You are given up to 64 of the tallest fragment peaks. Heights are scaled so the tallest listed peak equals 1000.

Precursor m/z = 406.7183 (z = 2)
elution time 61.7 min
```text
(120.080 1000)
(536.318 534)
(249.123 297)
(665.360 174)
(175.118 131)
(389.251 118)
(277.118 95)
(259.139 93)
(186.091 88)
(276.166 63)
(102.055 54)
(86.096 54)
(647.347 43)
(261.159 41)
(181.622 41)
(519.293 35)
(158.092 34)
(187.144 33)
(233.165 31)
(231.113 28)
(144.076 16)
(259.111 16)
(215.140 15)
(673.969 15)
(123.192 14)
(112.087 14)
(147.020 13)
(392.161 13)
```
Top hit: FKLFNGS
How sure: very likely
Next best: none
Mods: none
Elemental formula: C39H57N9O10
Monoisotopic mass: 811.4228 Da
Mass error: -1.0 ppm
Explained intensity: 74%
Bond coverage: 4 of 6
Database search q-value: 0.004
Measured neutral mass: 811.422 Da
Stretches of unproven order: N5-S7
Labelled peaks:
86.096 → imm L/I
120.080 → imm F
233.165 → int. LF-28
259.139 → b2-17
261.159 → int. LF
276.166 → b2
277.118 → y3
389.251 → b3
519.293 → b4-17
536.318 → b4
647.347 → y6-18
665.360 → y6

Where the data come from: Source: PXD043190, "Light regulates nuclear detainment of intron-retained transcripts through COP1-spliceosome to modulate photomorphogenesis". The biological material was derived from Arabidopsis thaliana. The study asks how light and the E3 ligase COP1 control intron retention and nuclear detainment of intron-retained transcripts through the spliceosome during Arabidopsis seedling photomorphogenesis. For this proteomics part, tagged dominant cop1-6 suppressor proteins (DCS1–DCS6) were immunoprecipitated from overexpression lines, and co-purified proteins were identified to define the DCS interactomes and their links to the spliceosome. Recorded for this sample: genotype: DCS2 overexpression (YFP tag); treatment: immunoprecipitation bait DCS2 (YFP tag). The enzyme used for digestion was trypsin. Fragmentation was carried out by HCD, with Orbitrap Fusion as the instrument.